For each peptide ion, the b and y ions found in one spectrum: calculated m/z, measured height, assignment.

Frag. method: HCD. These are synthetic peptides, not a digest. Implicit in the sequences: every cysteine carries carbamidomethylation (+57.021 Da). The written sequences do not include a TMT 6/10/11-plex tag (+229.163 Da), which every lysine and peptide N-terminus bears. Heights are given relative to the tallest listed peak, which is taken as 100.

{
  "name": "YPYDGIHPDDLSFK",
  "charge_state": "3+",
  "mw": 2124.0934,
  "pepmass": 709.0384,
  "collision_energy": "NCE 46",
  "mz_array": [376.276,393.234,490.286,523.344,610.376,653.350,723.460,768.377,825.398,838.487,938.482,953.514,1050.567],
  "intensity_array": [40,100,5,21,27,7,11,38,38,6,6,4,6],
  "annotation": ["y1","b1","b2","y2","y3","b3","y4","b4","b5","y5","b6","y6","y7"]
}

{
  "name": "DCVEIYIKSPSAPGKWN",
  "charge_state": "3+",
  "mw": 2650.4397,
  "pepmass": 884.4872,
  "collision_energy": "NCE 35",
  "mz_array": [133.061,345.197,505.228,604.296,676.398,733.339,740.418,765.446,783.934,821.988,830.472,846.423,875.976,901.509,903.519,911.495,960.061,988.541,1009.486,1085.594,1122.570,1172.626,1566.860],
  "intensity_array": [18,98,38,27,8,82,76,17,47,12,100,73,44,17,17,26,14,12,59,35,30,21,8],
  "annotation": ["y1","b1","b2","b3","y3","b4","b8++","y10++","b9++","y11++","y5","b5","b11++","y6","y12++","b12++","y13++","y7","b6","y8","b7","y9","b9"]
}

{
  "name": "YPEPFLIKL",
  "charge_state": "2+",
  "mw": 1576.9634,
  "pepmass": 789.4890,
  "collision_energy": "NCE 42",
  "mz_array": [393.234,480.328,489.360,490.286,602.444,619.329,715.528,716.382,723.942,862.596,863.450,959.649,976.534,1088.692,1089.618,1185.745],
  "intensity_array": [100,2,62,7,36,30,20,2,2,7,12,32,9,3,4,16],
  "annotation": ["b1","y6++","y2","b2","y3","b3","y4","b4","b8++","y5","b5","y6","b6","y7","b7","y8"]
}

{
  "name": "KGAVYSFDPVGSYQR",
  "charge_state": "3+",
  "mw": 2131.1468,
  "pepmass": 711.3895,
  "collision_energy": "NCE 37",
  "mz_array": [175.119,294.218,303.178,322.728,358.247,403.711,407.781,466.241,489.313,532.829,553.273,587.428,606.363,610.294,644.450,663.877,709.363,712.403,715.487,761.937,790.448,806.416,814.555,833.964,921.442,977.618,979.525,1064.651,1068.511,1155.543,1318.606,1326.746],
  "intensity_array": [21,4,3,8,54,8,53,3,37,35,3,4,7,21,2,100,7,4,6,3,3,93,5,2,6,3,1,2,3,5,2,2],
  "annotation": ["y1","b1++","y2","b2++","b3++","y7++","b4++","y3","b5++","b6++","y4","b1","b7++","y5","b2","b8++","y6","b9++","b3","b10++","b11++","y7","b4","b12++","y8","b5","b14++","b6","y9","y10","y11","b8"]
}

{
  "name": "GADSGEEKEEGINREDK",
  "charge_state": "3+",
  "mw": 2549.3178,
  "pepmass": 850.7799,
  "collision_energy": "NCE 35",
  "mz_array": [287.192,358.229,376.276,473.256,491.303,530.801,595.322,616.830,620.345,681.351,745.872,746.352,774.383,838.473,875.394,1030.518,1039.542,1060.595,1088.032,1097.055,1361.695,1490.738,1547.759],
  "intensity_array": [21,23,100,95,15,42,10,8,13,8,11,26,8,13,16,6,40,11,29,13,10,10,11],
  "annotation": ["b1","b2","y1","b3","y2","y7++","y8++","b8++","y3","b9++","b10++","b6","b11++","y10++","b7","b15++","y14++","y7","b16++","y15++","b9","b10","b11"]
}

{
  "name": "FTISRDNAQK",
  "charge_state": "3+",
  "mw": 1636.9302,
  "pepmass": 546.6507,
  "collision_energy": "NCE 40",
  "mz_array": [252.671,376.276,377.239,417.755,475.269,478.286,480.775,504.334,524.291,532.290,567.809,575.371,580.833,591.370,631.357,678.402,689.414,804.441,834.503,949.530,1063.573,1134.610,1261.706,1262.669],
  "intensity_array": [3,100,33,8,25,72,3,54,10,13,5,38,10,54,26,33,33,26,3,7,3,3,5,7],
  "annotation": ["y2++","y1","b1","b5++","b6++","b2","y6++","y2","y7++","b7++","b8++","y3","y8++","b3","y9++","b4","y4","y5","b5","b6","b7","b8","y9","b9"]
}

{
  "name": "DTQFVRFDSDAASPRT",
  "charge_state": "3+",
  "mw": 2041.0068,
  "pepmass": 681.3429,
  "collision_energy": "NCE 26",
  "mz_array": [120.066,345.197,373.219,446.245,460.251,488.774,531.289,562.309,574.303,602.326,611.794,619.822,661.328,663.338,717.353,720.852,734.863,756.370,791.889,798.892,804.385,820.440,835.405,849.416,1066.480],
  "intensity_array": [1,18,8,1,4,9,4,4,7,67,2,86,8,2,3,100,1,4,8,2,23,4,20,11,4],
  "annotation": ["y1","b1","y3","b2","y4","b6++","y5","b7++","b3","y6","y11++","b8++","y12++","b9++","y7","b10++","y13++","b11++","b12++","y14++","y8","b5","b13++","y15++","y10"]
}

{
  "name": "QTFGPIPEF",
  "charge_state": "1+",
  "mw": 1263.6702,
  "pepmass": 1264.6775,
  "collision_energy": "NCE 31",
  "mz_array": [358.229,392.182,459.276,602.318,606.345,663.366,760.419,806.408,873.503,907.456,970.556,1099.599],
  "intensity_array": [27,25,35,1,45,70,29,1,100,1,1,18],
  "annotation": ["b1","y3","b2","y5","b3","b4","b5","y7","b6","y8","b7","b8"]
}